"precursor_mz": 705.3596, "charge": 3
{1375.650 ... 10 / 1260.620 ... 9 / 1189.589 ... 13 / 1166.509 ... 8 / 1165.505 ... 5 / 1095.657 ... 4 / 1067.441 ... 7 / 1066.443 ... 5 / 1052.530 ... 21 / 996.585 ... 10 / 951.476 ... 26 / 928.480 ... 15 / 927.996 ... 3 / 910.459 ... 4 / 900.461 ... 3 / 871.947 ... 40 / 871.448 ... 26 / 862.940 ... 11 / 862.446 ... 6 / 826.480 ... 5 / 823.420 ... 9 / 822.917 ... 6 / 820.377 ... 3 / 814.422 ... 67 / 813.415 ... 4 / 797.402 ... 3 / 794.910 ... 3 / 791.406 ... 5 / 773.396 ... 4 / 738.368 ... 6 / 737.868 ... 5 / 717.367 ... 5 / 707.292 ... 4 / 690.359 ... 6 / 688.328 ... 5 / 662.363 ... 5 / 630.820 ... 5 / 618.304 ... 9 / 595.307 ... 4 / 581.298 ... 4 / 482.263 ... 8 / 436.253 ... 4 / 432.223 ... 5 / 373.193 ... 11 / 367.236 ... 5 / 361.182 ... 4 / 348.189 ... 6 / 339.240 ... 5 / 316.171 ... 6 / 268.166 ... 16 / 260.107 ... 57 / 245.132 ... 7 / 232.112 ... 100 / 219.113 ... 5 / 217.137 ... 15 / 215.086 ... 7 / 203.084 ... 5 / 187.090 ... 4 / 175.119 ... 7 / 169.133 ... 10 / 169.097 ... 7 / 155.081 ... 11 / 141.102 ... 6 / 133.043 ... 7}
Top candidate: C[Carbamidomethyl]VLPGLVDAHTHPVWAGER
Assignment confidence: 0.99
Formula: C94H144N28O26S
Monoisotopic mass: 2113.0527 Da
Mass error: +2.0 ppm
Bonds covered: 15 of 18
Organism: Mus musculus
Precursor neutral mass: 2113.057 Da
Assignments: 133.043 a1, 155.081 PG internal, 175.119 y1, 232.112 a2, 260.107 b2, 268.166 LPG internal, 361.182 y3, 367.236 VLPG internal, 373.193 b3, 432.223 y4, 482.263 PGLVD internal, 581.298 y16+++, 595.307 y10++, 618.304 y5, 630.820 y11++, 688.328 y12++, 690.359 b13-H2O++, 717.367 y6, 737.868 y13++, 738.368 y13++ iso1, 797.402 y7-NH3, 814.422 y7, 822.917 y15++, 823.420 y15++ iso1, 862.446 y16-H2O++, 862.940 y16-NH3++, 871.448 y16++, 871.947 y16++ iso1, 927.996 y17++, 951.476 y8, 1052.530 y9, 1189.589 y10, 1260.620 y11, 1375.650 y12
Likely interfering peptide: MALVGLGVSHSVLK (2+), giving 203.084 b2, 316.171 b3, 826.480 y8, 996.585 y10, 1095.657 y11

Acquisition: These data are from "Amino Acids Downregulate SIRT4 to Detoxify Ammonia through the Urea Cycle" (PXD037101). The biological source of the sample is Mus musculus. Sample conditions: material: liver; extract: carbamyl-lysine peptide immunoenrichment. Digest: trypsin. For these measurements the instrument was Orbitrap Fusion Lumos and fragmentation was done by HCD.